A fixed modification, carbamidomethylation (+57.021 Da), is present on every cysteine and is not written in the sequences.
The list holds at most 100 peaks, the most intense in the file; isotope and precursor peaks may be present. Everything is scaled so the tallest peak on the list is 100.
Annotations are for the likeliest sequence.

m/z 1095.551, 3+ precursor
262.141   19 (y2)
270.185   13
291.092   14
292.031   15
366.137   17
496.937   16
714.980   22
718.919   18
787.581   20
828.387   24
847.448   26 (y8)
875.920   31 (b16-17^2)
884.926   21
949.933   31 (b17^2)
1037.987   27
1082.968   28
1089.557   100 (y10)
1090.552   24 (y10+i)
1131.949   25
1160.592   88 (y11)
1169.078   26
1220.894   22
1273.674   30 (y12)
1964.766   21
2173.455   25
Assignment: IETQTESNAHTLIEEAMLLANQSSANLLDK (tentative)
Precursor neutral mass: 3283.631 Da

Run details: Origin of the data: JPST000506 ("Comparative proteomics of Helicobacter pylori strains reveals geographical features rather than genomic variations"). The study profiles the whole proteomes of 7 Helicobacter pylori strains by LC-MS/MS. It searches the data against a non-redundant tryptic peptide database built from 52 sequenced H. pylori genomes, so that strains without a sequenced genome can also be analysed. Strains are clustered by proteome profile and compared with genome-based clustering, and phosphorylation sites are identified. Sample conditions: organism: Helicobacter pylori. For digestion, trypsin was used.